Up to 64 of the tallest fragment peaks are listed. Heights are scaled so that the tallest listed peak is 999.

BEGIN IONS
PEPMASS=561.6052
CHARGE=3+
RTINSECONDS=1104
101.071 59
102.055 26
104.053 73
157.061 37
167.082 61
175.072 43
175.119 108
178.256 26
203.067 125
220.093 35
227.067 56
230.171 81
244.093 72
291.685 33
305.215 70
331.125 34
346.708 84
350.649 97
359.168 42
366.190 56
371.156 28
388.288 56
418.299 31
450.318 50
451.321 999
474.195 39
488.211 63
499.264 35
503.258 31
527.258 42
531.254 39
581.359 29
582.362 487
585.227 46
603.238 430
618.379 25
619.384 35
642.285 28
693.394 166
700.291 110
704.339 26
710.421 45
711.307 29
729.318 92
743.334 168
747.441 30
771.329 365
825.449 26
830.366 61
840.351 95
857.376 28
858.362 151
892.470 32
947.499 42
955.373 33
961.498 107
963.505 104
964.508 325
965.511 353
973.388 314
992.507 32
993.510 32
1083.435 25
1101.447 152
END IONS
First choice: [+42.0106]-SDSRDPASDQMK[+304.2071]
How sure: very high
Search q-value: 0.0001
Measured neutral mass: 1681.794 Da
Residues the ladder does not order: S1-R4
Peak labels:
y1 451.321
y2 582.362
b5 603.238
b7 771.329
y6-H2O 965.511
b9 973.388
a7 743.334
y3-NH3 693.394
b10 1101.447
b8 858.362
internal DS 203.067
b6 700.291
b6²⁺ 350.649
b8-H2O 840.351
imm(M) 104.053
internal DQ 244.093
intact tag 305.215
b4 488.211
a8 830.366
imm(Q) 101.071
b2-H2O 227.067
b5-H2O 585.227
y3 710.421
internal DS-CO 175.072
internal DSR 359.168
internal DSRD 474.195
internal SDQ 331.125
y2²⁺ 291.685
b9-H2O 955.373
internal DPAS 371.156
a1 102.055
y4 825.449
b10-H2O 1083.435

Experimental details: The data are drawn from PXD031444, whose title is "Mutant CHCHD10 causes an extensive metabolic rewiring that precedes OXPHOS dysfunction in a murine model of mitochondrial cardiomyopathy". Sampled organism(s): Mus musculus. Sample conditions: material: heart. The proteins underwent trypsin digestion. MS/MS on Orbitrap Fusion Lumos, fragmentation by HCD.